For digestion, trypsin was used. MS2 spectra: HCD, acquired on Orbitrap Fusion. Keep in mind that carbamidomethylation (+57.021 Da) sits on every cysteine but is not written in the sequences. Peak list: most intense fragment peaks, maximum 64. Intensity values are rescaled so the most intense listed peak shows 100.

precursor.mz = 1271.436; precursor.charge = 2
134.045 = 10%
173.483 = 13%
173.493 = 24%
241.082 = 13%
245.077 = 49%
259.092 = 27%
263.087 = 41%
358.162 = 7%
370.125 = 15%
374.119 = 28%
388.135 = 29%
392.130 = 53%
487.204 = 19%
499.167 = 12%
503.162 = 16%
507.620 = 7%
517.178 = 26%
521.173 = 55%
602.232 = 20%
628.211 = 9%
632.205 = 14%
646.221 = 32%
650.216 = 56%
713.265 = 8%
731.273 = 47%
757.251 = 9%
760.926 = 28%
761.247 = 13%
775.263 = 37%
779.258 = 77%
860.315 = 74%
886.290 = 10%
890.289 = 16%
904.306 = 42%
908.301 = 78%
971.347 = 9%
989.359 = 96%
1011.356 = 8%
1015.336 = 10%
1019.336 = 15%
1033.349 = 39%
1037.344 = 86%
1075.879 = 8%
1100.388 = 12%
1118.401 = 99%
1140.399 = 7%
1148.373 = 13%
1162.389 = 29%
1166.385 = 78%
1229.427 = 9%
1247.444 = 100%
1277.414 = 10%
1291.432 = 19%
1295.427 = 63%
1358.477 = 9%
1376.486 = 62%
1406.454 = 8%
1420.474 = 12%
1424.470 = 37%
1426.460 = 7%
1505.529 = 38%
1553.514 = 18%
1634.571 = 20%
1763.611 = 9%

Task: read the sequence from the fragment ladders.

The 2+ precursor at m/z 1271.436 corresponds to a neutral mass of 2540.857 Da.

The y series goes from the C-terminus, and its starting value is water plus a proton (19.018):
y1 134.045: +115.027 = D
y2 263.087: +129.042 = E
y3 392.130: +129.043 = E
y4 521.173: +129.043 = E
y5 650.216: +129.043 = E
y6 779.258: +129.042 = E
y7 908.301: +129.043 = E
y8 1037.344: +129.043 = E
y9 1166.385: +129.041 = E
y10 1295.427: +129.042 = E
y11 1424.470: +129.043 = E
y12 1553.514: +129.044 = E
Intact peptide (MH+) less the final y ion: 988.35 = a gap that this step does not resolve

From a start of one proton (1.007), the b ions read from the N-terminal end:
b? 358.162: +357.155 = a gap that this step does not resolve
b? 487.204: +129.042 = E
b? 602.232: +115.028 = D
b? 731.273: +129.041 = E
b? 860.315: +129.042 = E
b? 989.359: +129.044 = E
b? 1118.401: +129.042 = E
b? 1247.444: +129.043 = E
b? 1376.486: +129.042 = E
b? 1505.529: +129.043 = E
b? 1634.571: +129.042 = E
b? 1763.611: +129.040 = E

Sequence with mass gaps: {357.155}EDEEEEEEEEEEEEEED.

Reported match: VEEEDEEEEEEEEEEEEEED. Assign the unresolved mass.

357.155: VEE, 357.154 by calculation
Calculated mass 2540.857 Da; observed 2540.857 Da.

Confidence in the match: confident, 99%
Peak assignments: 134.045 y1 | 241.082 internal EE-H2O | 245.077 y2-H2O | 259.092 internal EE | 263.087 y2 | 358.162 b3 | 370.125 internal EEE-H2O | 374.119 y3-H2O | 388.135 internal EEE | 392.130 y3 | 487.204 b4 | 503.162 y4-H2O | 517.178 internal EEEE | 521.173 y4 | 602.232 b5 | 632.205 y5-H2O | 650.216 y5 | 713.265 b6-H2O | 731.273 b6 | 761.247 y6-H2O | 779.258 y6 | 860.315 b7 | 890.289 y7-H2O | 908.301 y7 | 971.347 b8-H2O | 989.359 b8 | 1019.336 y8-H2O | 1037.344 y8 | 1100.388 b9-H2O | 1118.401 b9 | 1148.373 y9-H2O | 1166.385 y9 | 1229.427 b10-H2O | 1247.444 b10 | 1277.414 y10-H2O | 1295.427 y10 | 1358.477 b11-H2O | 1376.486 b11 | 1406.454 y11-H2O | 1424.470 y11 | 1505.529 b12 | 1553.514 y12 | 1634.571 b13 | 1763.611 b14